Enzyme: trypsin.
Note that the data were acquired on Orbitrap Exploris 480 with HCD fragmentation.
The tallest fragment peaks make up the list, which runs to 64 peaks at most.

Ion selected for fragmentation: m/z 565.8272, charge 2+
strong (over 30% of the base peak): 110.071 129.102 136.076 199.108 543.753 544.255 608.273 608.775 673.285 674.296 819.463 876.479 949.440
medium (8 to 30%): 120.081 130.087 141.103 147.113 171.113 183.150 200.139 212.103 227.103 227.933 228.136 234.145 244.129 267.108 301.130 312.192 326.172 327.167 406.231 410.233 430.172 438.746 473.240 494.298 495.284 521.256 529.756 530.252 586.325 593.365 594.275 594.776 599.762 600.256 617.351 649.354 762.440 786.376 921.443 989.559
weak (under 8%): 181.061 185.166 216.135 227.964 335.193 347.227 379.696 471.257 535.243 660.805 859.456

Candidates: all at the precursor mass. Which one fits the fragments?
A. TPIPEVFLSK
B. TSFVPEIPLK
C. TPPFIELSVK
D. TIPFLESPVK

Which one? A, TPIPEVFLSK. Matched b and y ion counts: 9 for A, 1 for B, 2 for C and 4 for D.

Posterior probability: 0.99
Peak assignments:
y7 819.463
y1-H2O 129.102
b2 199.108
y2 234.145
a2 171.113
y1 147.113
y7++ 410.233
y1-NH3 130.087
y4 494.298
b3 312.192
imm(F) 120.081
y5 593.365
y2-H2O 216.135
y3 347.227